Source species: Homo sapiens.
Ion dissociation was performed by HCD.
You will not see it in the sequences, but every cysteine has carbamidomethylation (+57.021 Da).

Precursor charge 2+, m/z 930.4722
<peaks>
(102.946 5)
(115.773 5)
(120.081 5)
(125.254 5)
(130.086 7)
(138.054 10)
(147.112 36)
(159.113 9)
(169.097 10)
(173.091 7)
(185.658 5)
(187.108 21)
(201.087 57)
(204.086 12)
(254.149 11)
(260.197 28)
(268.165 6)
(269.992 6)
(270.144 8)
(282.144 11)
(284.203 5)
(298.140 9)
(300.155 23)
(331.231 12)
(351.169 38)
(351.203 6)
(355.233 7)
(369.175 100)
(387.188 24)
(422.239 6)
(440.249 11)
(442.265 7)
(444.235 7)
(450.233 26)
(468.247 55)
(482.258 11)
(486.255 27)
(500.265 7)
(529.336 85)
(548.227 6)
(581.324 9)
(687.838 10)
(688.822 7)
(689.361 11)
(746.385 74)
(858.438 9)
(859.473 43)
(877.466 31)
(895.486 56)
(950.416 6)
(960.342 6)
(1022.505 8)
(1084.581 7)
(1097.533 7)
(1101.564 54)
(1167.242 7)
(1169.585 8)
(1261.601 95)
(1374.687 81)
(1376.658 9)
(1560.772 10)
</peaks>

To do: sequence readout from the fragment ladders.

The neutral mass of the precursor (m/z 930.4722, 2+) is 1858.930 Da.

Reading from the C-terminal end, the y series starts at water plus a proton (19.018):
y1 147.112: +128.094 = K
y2 260.197: +113.085 = L/I
y3 331.231: +71.034 = A
y5 529.336: +198.105 = a gap that fits P + T (order open)
y6 689.361: +160.025 = C(+57.02)
y7 746.385: +57.024 = G
y8 859.473: +113.088 = L/I
y10 1101.564: +242.091 = a gap that fits N + Q (order open)
y11 1261.601: +160.037 = C(+57.02)
y12 1374.687: +113.086 = L/I
y 1560.772: +186.085 = a gap that fits W, or S + V (order open)
Between the last y ion and the whole peptide (MH+): 299.17 = a gap that fits L/I + W (order open)

With a proton (1.007) as the starting point, the b ladder from the N-terminus reads:
b2 201.087: +200.080 = a gap that fits A + E (order open)
b3 300.155: +99.068 = V
b4 387.188: +87.033 = S
b5 486.255: +99.067 = V

So far the sequence reads {200.080}VSVLC{242.091}LGC{198.105}ALK, with masses in place of the unread parts. Read L as L or I.

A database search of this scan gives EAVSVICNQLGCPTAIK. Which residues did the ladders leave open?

Gap 200.080 -> EA (200.080)
Gap 242.091 -> NQ (242.102)
Gap 198.105 -> PT (198.100)
Total: 1858.928 Da calculated, 1858.930 Da from the precursor.

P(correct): 0.99
Annotation:
- y1-NH3, 130.086
- y1, 147.112
- internal VS-CO, 159.113
- internal VS-H2O, 169.097
- a2, 173.091
- internal VS, 187.108
- b2, 201.087
- y2, 260.197
- internal PTA, 270.144
- b3-H2O, 282.144
- b3, 300.155
- y3, 331.231
- b4-H2O, 369.175
- b4, 387.188
- b5-H2O, 468.247
- b5, 486.255
- y5, 529.336
- b6-H2O, 581.324
- y12++, 687.838
- y6, 689.361
- y7, 746.385
- y8, 859.473
- b10-NH3, 1097.533
- y10, 1101.564
- y11, 1261.601
- y12, 1374.687
- y14, 1560.772